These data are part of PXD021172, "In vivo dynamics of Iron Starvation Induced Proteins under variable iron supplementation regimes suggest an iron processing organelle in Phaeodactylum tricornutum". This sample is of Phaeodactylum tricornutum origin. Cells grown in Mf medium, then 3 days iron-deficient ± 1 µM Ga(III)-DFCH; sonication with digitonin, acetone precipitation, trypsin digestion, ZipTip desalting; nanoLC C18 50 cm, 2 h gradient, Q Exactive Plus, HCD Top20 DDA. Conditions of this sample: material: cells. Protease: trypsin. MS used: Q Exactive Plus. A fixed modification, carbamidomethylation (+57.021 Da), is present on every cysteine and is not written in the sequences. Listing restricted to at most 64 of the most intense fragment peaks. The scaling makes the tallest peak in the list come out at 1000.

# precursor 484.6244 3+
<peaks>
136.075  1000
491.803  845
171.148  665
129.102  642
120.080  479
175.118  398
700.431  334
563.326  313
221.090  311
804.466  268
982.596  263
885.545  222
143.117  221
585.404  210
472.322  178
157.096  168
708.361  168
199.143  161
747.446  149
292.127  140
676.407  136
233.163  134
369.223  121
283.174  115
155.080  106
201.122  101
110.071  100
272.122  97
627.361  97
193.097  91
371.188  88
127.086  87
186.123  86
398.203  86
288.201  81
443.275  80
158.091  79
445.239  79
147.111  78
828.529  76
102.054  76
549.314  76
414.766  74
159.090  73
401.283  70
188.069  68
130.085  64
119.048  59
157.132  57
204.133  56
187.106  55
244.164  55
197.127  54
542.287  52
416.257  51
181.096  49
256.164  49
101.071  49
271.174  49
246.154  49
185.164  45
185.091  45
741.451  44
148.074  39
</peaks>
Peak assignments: y(9) 2+ at 491.803, a(2) at 171.148, y(1) at 175.118, y(6) at 700.431, y(9) at 982.596, y(8) at 885.545, y(5) at 585.404, y(4) at 472.322, b(2) at 199.143, int PGK at 283.174, int GVD at 272.122, y(12) 2+ at 627.361, int VGVD at 371.188, int DPGK at 398.203, y(2) at 288.201, y(8) 2+ at 443.275, y(1)-NH3 at 158.091, y(7) at 828.529, y(10) 2+ at 549.314, y(7) 2+ at 414.766, y(3) at 401.283, b(3) at 256.164, y(2)-NH3 at 271.174
Top hit: VVGVDPGKDIAILR
Posterior probability: 99%
Modifications: none | Theoretical neutral mass: 1450.8508 Da | Bond coverage: 12 of 13 | Organism: Phaeodactylum tricornutum